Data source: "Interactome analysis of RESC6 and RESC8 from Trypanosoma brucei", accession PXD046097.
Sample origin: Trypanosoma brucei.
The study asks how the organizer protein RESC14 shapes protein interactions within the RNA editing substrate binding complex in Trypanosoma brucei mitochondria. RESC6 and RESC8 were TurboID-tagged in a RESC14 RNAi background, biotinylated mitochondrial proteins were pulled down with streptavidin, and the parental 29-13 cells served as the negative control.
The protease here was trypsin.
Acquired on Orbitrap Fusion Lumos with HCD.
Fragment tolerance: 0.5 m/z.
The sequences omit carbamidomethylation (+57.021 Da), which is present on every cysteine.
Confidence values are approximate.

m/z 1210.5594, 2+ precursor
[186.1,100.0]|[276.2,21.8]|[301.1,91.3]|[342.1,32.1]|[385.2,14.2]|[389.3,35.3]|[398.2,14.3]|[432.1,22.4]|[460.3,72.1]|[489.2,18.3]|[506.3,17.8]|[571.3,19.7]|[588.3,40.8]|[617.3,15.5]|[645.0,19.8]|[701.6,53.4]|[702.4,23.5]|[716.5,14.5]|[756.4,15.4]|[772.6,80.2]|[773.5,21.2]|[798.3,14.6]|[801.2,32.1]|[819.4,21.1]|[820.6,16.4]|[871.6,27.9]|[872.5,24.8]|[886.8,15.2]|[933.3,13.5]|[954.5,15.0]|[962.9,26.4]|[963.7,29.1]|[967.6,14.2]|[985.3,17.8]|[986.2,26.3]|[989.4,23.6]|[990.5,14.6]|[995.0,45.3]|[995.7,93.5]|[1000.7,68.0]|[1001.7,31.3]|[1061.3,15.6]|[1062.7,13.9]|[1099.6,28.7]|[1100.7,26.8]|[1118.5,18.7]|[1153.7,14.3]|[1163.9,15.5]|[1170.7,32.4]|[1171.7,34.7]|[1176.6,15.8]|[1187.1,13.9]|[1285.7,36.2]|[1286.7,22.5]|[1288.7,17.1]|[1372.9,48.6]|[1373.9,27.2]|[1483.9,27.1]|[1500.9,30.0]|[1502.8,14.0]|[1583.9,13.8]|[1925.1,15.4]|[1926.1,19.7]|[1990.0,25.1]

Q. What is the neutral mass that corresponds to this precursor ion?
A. With 1.00728 as the proton mass, (m/z − 1.00728) × 2 = 2419.104 Da.

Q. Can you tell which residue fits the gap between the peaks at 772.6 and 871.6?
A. Observed 99.0, residue mass 99.1, matched to valine (V).

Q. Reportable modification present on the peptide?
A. Yes. Mods: oxidation on M8.

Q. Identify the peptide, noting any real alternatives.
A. NADMPEDM[+15.9949]QSDAVEVALQALEK
Confidence: 99%

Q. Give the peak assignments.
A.
m/z 186.1: b2
m/z 276.2: y2
m/z 301.1: b3
m/z 389.3: y3
m/z 432.1: b4
m/z 460.3: y4
m/z 571.3: y5-NH3
m/z 588.3: y5
m/z 701.6: y6
m/z 702.4: y6 isotope
m/z 756.4: b7-NH3
m/z 772.6: y7
m/z 773.5: y7 isotope
m/z 871.6: y8
m/z 986.2: y18-H2O++
m/z 995.0: y18++
m/z 1000.7: y9
m/z 1001.7: y9 isotope
m/z 1099.6: y10
m/z 1118.5: b10-NH3
m/z 1153.7: y11-NH3 or y21++
m/z 1170.7: y11
m/z 1285.7: y12
m/z 1286.7: y12 isotope
m/z 1372.9: y13
m/z 1373.9: y13 isotope
m/z 1483.9: y14-NH3
m/z 1500.9: y14

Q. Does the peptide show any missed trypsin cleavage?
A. It has none.

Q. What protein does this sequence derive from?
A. Dynein light chain (Tb11.0845, Q4FKD8), residues 11 to 32.

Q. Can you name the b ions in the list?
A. b2, b3 and b4.

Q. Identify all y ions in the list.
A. y2, y3, y4, y5, y6, y7, y8, y9, y10, y11, y12, y13, y14 and y18.